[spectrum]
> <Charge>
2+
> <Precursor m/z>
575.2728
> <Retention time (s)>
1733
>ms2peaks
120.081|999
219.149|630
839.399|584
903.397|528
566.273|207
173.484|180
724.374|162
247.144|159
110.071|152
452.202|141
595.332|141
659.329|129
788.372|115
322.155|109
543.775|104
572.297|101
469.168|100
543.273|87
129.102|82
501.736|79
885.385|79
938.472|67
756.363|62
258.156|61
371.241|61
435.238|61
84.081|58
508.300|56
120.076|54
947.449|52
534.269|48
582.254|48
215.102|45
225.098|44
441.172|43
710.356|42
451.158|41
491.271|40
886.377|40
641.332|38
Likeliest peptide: FVDESHIRM(ox) - very strong, 99%
Modified residues: oxidation on M9; Precursor error: +2.3 ppm; Protein: P2X purinoceptor 7 (P2RX7, Q99572); Location: 403-411; Taxon: Homo sapiens
Fragment annotation: 110.071 immonium H | 120.081 immonium F | 215.102 internal VD | 219.149 a2+ | 225.098 internal SH | 247.144 b2+ | 258.156 y2-CH4SO+ | 322.155 y2+ | 371.241 y3-CH4SO+ | 435.238 y3+ | 452.202 y7++ | 469.168 internal DESH | 501.736 y8++ | 508.300 y4-CH4SO+ | 543.273 precursor-CH4SO++ | 543.775 precursor-CH4SO++ iso1 | 572.297 y4+ | 595.332 y5-CH4SO+ | 659.329 y5+ | 724.374 y6-CH4SO+ | 788.372 y6+ | 839.399 y7-CH4SO+ | 885.385 y7-H2O+ | 886.377 y7-NH3+ | 903.397 y7+ | 938.472 y8-CH4SO+

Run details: The sample material stems from Homo sapiens. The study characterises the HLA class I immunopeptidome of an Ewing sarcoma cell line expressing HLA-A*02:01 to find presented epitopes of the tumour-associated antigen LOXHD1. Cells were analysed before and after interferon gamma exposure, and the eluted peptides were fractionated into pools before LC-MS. Recorded for this sample: run type: fraction series; strain: SK-N-MC expressing HLA-A*02:01; material: cells; health: Ewing sarcoma; treatment: interferon gamma; dose: 100 IU/mL; time: 24 h; extract: HLA class I peptides (bb7.2 immunoprecipitation); fraction: 7. Measurement was carried out with no protease digestion. Instrument: Orbitrap Fusion (fragmentation by HCD).